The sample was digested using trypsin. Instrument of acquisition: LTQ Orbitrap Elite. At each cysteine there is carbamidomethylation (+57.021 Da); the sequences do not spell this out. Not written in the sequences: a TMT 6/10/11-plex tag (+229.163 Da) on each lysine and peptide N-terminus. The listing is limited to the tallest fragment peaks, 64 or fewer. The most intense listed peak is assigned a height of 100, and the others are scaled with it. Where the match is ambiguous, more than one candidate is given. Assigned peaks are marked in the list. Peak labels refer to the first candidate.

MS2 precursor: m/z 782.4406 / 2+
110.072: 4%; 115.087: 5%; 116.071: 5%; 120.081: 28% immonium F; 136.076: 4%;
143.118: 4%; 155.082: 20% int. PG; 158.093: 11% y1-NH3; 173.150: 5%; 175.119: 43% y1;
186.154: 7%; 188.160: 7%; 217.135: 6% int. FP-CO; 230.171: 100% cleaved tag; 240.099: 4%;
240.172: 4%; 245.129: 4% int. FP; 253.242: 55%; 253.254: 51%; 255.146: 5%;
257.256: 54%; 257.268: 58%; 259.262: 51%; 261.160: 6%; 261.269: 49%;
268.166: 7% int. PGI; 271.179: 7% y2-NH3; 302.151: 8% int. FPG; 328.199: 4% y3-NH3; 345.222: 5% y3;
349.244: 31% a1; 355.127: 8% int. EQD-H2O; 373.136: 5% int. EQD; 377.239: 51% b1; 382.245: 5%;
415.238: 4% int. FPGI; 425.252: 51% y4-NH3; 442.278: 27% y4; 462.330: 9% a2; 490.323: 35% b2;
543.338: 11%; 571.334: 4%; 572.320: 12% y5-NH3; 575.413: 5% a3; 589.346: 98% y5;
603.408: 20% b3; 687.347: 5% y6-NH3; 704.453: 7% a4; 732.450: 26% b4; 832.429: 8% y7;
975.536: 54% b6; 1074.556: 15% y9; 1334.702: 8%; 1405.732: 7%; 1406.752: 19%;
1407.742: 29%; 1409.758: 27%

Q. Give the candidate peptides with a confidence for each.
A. FLLEQDFPGIR (confidence 99%)

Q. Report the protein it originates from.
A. EH domain-containing protein 1 (MGAL_10B084534, A0A8B6D865), residues 153 to 163; it is shared, with other genes numbering 1.

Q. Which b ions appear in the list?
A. b1, b2, b3, b4 and b6.